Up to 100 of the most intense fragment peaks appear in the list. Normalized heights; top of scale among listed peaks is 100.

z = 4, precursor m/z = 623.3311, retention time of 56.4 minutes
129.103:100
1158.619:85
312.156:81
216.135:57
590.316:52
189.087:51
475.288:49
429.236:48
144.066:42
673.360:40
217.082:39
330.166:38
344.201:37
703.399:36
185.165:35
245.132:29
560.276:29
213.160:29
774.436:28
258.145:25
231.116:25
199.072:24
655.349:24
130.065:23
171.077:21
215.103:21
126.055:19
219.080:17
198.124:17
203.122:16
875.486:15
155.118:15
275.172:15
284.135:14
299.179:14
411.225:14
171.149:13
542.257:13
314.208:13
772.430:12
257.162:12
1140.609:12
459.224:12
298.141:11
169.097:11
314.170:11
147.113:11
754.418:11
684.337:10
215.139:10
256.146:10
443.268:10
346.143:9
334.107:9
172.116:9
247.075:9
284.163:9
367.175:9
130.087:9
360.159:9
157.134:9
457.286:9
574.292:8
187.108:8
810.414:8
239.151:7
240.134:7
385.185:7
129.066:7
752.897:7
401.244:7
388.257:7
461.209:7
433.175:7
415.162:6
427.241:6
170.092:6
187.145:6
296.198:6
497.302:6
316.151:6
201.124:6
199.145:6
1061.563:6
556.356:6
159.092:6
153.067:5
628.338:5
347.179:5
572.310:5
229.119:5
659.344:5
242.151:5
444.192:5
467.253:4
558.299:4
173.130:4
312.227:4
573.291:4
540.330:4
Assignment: DTLVMLVVDMSKPWTALDSLQK, 0.99
Elemental formula: C111H184N26O34S2; Calculated monoisotopic mass: 2489.2910 Da; Error: +1.7 ppm; Backbone bonds with an ion: 18 of 21; Protein match: Cytoplasmic dynein 1 light intermediate chain 1 (DYNC1LI1, Q9Y6G9); Taxon: Homo sapiens; Observed mass: 2489.295 Da; Stretches of unproven order: D1-T2, M10-K12
Peaks accounted for: y_1-H2O at 129.103 | y_10 at 1158.619 | b_3-H2O at 312.156 | internal SK at 216.135 | y_5 at 590.316 | a_2 at 189.087 | y_4 at 475.288 | b_4 at 429.236 | b_6 at 673.360 | b_2 at 217.082 | b_3 at 330.166 | internal LVM at 344.201 | y_6 at 703.399 | internal LV-CO at 185.165 | internal ML at 245.132 | b_5 at 560.276 | internal LV at 213.160 | y_7 at 774.436 | y_2-NH3 at 258.145 | internal VM at 231.116 | b_2-H2O at 199.072 | b_6-H2O at 655.349 | internal VD at 215.103 | internal MS at 219.080 | internal SK-H2O at 198.124 | internal VM-CO at 203.122 | y_8 at 875.486 | y_2 at 275.172 | b_4-H2O at 411.225 | internal VV-CO at 171.149 | internal TLV at 314.208 | b_7 at 772.430 | y_2-H2O at 257.162 | y_10-H2O at 1140.609 | internal LDS-H2O at 298.141 | internal VVD at 314.170 | y_1 at 147.113 | b_7-H2O at 754.418 | internal PWTALD at 684.337 | internal TL at 215.139 | internal VMLV at 443.268 | internal VDM at 346.143 | internal DMS at 334.107 | internal DM at 247.075 | internal PWT-H2O at 367.175 | y_1-NH3 at 130.087 | internal LVML at 457.286 | internal VD-CO at 187.108 | y_14 2+ at 810.414 | internal PWT at 385.185 | y_13 2+ at 752.897 | y_3 at 388.257 | internal VDMS at 433.175 | internal TL-CO at 187.145 | internal TLV-H2O at 296.198 | internal LDS at 316.151 | internal SL at 201.124 | internal VV at 199.145 | y_9 at 1061.563 | imm W at 159.092 | y_5-H2O at 572.310 | internal LD at 229.119 | internal LQ at 242.151 | internal SL-CO at 173.130 | internal LVV at 312.227 | y_5-NH3 at 573.291

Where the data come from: Organism: Homo sapiens. Proteolysis: trypsin. Fragmentation mode: HCD.